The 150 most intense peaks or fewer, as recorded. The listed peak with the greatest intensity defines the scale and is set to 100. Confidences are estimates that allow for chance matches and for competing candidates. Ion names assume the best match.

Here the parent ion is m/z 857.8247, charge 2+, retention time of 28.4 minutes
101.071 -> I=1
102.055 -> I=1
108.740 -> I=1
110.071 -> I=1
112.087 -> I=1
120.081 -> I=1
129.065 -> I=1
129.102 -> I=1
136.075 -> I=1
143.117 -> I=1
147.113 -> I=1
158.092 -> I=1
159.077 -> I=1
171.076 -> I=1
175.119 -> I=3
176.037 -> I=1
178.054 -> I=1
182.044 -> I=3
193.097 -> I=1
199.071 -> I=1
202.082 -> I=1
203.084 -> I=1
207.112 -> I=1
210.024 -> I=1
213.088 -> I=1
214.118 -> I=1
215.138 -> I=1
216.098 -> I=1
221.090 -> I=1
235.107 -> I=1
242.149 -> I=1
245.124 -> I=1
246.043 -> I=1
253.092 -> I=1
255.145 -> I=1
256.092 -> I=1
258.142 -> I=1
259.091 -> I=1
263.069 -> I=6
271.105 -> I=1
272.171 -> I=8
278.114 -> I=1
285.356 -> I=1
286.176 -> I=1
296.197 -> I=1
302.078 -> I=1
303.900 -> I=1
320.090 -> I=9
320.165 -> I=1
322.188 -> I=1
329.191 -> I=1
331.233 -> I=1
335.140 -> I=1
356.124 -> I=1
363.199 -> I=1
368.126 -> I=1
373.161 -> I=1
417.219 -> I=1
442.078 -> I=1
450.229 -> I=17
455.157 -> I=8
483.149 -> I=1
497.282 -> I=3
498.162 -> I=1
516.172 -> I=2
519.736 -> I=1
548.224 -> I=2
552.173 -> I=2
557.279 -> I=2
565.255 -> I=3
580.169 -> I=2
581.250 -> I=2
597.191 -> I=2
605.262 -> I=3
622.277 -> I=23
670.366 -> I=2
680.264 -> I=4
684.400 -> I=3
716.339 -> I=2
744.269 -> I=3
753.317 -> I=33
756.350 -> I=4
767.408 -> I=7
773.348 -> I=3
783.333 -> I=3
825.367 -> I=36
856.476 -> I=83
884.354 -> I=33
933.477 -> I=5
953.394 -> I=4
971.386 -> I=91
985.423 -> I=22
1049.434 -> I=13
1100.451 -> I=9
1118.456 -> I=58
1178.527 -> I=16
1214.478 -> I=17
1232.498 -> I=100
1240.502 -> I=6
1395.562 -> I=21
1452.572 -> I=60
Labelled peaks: y1 (175.119) | y3 (363.199) | y4 (450.229) | y5 (565.255) | y6 (622.277) | y7 (753.317) | y8 (884.354) | y9 (971.386) | y10 (1118.456) | y11 (1232.498) | y12 (1395.562) | y13 (1452.572) | b2 (263.069) | b3 (320.090) | b4 (483.149) | b5 (597.191) | b6 (744.269) | y1-17 (158.092) | y2-17 (245.124) | y5-17 (548.224) | y10-18 (1100.451) | y11-18 (1214.478) | b2-64 (199.071) | b3-64 (256.092) | b3-18 (302.078) | b5-17 (580.169) | b6-64 (680.264) | a4 (455.157) | int(GY-28) (193.097) | int(FS-28) (207.112) | int(GY) (221.090) | int(FS) (235.107) | int(YN) (278.114) | int(M[Oxidation]GY) (368.126) | immonium R-17 (112.087) | immonium F (120.081) | immonium Y (136.075)
Potential peptides:
  DM[Oxidation]GYNFSMMGDSTSR (99%)
Mods: oxidation on M2; Intensity explained: 66%; Source protein: H(+)-transporting two-sector ATPase (PPAR00522_LOCUS7494, A0A6U0VAK8); Protein positions: 330-344; Order taken from the database: D1-M2, T13-S14

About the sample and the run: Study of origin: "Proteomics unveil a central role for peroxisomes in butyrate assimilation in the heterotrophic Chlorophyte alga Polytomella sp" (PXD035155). Biological source: Polytomella sp. SAG 198.80. Sample details: strain: SAG 198.80; material: cells; medium: HBP medium with butyrate (1 gC/L); time: exponential growth phase. The proteins underwent trypsin digestion. Mass spectrometer used: Q Exactive HF.